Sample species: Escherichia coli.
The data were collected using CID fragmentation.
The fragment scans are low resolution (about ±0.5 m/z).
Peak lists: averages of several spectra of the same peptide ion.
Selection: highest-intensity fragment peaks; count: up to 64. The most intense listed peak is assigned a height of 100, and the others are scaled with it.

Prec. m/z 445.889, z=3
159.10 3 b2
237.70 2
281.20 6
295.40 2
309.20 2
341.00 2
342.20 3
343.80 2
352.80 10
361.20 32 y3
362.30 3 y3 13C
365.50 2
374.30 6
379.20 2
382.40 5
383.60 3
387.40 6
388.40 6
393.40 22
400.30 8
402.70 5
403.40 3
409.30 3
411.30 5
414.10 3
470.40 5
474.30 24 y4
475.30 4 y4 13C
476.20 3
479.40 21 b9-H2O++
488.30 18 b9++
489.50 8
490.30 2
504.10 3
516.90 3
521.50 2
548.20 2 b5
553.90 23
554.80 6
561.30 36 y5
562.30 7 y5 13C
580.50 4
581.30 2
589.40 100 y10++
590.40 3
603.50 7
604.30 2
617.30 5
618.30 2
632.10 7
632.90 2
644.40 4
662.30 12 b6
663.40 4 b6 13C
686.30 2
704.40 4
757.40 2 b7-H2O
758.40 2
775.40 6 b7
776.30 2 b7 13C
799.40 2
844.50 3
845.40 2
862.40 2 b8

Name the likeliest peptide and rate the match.
GTPEYNISLGER, 99%

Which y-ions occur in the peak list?
y3, y4, y5 and y10.

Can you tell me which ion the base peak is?
At m/z 589.40 the ion is y10++, which denotes the last 10 residues (PEYNISLGER), charge 2+.